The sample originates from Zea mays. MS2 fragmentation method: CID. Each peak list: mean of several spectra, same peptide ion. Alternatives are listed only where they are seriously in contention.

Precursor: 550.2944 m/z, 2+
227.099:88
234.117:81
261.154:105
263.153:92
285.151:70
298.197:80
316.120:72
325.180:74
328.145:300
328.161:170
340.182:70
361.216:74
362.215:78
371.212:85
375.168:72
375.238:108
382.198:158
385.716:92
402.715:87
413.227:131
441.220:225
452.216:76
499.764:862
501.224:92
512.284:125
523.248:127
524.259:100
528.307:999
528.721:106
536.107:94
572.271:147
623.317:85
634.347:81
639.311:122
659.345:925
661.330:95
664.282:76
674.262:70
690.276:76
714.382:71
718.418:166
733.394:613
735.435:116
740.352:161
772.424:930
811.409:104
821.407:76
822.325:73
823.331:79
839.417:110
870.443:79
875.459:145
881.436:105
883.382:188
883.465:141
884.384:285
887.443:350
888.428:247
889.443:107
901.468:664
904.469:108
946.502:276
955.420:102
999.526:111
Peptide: TPEIMPAVNK
Estimated probability: 0.99
Monoisotopic mass: 1098.5743 Da; Intensity explained: 52%
Annotated peaks:
mz,ion
261.154,y2+ +NK
528.307,y5+ +PAV
659.345,y6+ +M
772.424,y7+ +I
901.468,y8+ +E
499.764,y9++ +P
328.145,b3+ +TPE
441.220,b4+ +I
572.271,b5+ +M
740.352,b7+ +PA
839.417,b8+ +V
883.465,y8-H2O+
821.407,b8-H2O+
413.227,a4+
227.099,PE internal
285.151,AVN internal
340.182,PEI internal
382.198,PAVN internal
639.311,PEIMPA internal